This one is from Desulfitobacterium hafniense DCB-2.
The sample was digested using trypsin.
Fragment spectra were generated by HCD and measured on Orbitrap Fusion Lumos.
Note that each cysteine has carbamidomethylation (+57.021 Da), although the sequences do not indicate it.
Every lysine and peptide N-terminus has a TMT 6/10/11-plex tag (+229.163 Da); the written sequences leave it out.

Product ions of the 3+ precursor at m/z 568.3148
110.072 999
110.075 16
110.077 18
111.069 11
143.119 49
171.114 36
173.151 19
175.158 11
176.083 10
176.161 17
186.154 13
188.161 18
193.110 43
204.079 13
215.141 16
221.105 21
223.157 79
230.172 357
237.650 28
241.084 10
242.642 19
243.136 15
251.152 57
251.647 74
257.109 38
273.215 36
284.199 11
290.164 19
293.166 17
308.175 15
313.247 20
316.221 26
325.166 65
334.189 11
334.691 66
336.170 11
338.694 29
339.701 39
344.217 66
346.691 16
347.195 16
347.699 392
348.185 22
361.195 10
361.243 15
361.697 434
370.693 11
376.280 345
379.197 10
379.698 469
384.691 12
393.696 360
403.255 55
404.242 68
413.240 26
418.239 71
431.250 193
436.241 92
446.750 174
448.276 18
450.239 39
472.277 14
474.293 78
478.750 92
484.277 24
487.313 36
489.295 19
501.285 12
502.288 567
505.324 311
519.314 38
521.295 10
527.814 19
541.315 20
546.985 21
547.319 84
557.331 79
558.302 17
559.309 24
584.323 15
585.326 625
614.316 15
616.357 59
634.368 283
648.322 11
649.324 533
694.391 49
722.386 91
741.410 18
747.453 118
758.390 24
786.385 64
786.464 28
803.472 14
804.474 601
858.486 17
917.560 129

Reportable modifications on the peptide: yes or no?
Yes, the peptide has oxidation on M4.

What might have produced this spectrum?
NSAM[Oxidation]HLGLEEK (near certain)

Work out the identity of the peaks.
110.072 imm(H)
143.119 internal LG-CO
171.114 internal LG
215.141 internal LE-CO
223.157 internal HL-CO
230.172 intact tag
243.136 internal LE
251.152 internal HL
284.199 internal LGL
308.175 internal HLG
316.221 a1
344.217 b1
376.280 y1
384.691 b5-H2O(2+)
393.696 b5(2+)
403.255 a2
413.240 b2-H2O
431.250 b2
450.239 b6(2+)
474.293 a3
478.750 b7(2+)
484.277 b3-H2O
487.313 y2-H2O
502.288 b3
505.324 y2
527.814 y7(2+)
546.985 prec-CH4SO(3+)
585.326 b4-CH4SO
616.357 y3-H2O
634.368 y3
649.324 b4
722.386 b5-CH4SO
747.453 y4
758.390 a5
786.385 b5
786.464 y5-H2O
804.474 y5
917.560 y6

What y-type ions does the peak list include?
y1, y2, y3, y4, y5, y6 and y7.